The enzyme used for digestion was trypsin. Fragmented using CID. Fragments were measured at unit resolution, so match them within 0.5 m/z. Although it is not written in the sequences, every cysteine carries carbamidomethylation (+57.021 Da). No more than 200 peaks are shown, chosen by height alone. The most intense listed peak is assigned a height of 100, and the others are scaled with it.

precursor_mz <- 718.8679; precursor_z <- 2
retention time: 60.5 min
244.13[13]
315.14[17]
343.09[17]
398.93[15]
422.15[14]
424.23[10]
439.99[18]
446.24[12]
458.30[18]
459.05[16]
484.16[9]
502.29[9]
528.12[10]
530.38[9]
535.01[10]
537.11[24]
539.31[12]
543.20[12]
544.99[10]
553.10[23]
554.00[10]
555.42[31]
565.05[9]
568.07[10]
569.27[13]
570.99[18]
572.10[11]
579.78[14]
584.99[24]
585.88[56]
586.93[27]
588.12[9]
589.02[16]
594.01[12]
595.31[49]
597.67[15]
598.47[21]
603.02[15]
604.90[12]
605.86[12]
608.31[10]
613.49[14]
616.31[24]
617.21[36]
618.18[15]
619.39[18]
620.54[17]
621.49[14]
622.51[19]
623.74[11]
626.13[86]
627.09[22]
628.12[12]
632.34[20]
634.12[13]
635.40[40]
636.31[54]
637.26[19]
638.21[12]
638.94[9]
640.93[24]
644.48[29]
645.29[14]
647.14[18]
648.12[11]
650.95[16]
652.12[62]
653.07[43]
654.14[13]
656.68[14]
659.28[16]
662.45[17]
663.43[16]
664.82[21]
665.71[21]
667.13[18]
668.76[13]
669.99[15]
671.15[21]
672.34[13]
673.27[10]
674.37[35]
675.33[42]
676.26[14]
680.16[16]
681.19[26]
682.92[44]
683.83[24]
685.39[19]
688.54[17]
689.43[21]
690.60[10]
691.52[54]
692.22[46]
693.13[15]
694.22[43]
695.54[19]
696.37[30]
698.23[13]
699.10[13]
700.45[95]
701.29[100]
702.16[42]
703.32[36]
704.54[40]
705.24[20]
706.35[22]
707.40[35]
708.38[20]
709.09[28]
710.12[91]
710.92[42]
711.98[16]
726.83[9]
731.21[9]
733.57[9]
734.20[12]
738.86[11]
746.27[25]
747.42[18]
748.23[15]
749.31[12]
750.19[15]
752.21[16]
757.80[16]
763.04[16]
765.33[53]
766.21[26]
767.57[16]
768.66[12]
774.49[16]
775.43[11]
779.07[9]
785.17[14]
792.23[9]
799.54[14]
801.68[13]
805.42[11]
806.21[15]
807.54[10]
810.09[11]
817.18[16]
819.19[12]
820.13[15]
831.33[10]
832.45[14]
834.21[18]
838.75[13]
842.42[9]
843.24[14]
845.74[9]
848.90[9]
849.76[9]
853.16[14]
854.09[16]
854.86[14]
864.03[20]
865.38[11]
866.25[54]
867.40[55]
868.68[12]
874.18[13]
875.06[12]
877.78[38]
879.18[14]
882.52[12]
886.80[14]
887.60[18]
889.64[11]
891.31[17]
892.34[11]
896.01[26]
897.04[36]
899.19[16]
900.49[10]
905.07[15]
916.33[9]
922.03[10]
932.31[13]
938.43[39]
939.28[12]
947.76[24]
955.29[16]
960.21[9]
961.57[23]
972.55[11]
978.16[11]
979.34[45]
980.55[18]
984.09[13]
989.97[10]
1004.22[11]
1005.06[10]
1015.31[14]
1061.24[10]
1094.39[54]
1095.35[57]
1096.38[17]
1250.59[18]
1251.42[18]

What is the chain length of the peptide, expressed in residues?
Its length is 13 residues.

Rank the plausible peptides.
SVGVDLTLDDFQK (confidence 0.99)

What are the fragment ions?
626.13: y(11)++
652.12: y(5)+
866.25: y(7)+
1094.39: y(9)+
765.33: y(6)+
979.34: y(8)+
675.33: y(12)++
766.21: y(6)+ isotope
537.11: y(4)+
343.09: b(4)+
422.15: y(3)+
1015.31: b(10)+

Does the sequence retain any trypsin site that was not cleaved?
It has none.

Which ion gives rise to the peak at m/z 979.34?
mz=979.34; ion=y(8)+; description=the last 8 residues (LTLDDFQK), charge 1+

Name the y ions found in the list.
y3, y4, y5, y6, y7, y8, y9, y11 and y12.